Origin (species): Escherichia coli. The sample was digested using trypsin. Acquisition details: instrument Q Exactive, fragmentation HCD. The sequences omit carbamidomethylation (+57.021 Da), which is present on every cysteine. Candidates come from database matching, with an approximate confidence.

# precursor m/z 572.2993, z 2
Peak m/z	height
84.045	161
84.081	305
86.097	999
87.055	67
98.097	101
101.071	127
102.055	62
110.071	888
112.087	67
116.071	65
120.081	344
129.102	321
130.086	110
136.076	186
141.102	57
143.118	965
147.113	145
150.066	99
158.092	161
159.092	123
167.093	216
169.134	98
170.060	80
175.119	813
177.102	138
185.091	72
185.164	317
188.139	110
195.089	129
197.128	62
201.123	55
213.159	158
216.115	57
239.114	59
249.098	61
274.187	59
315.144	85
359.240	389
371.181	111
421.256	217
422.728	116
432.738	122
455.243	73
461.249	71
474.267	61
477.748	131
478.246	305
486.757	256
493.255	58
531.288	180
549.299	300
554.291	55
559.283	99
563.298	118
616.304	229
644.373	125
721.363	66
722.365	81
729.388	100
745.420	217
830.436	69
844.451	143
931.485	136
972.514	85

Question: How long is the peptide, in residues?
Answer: Residues: 11.

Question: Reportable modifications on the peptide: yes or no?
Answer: Yes, the peptide carries deamidation on N8.

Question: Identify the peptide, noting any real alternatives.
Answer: {"GFGHTLGN[Deamidated]ALR": "99%"}

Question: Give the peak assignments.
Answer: 175.119 is y1 | 359.240 is y3 | 474.267 is y4 | 531.288 is y5 | 644.373 is y6 | 745.420 is y7 | 158.092 is y1-NH3 | 432.738 is y8-H2O++ | 461.249 is y9-H2O++ | 177.102 is a2 | 563.298 is precursor-H2O++ | 86.097 is imm L/I | 110.071 is imm H | 112.087 is imm R-NH3 | 120.081 is imm F

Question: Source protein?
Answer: DNA-directed RNA polymerase subunit alpha (rpoA, P0A7Z6), residues 34 to 44.

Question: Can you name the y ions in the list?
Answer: y1, y3, y4, y5, y6 and y7.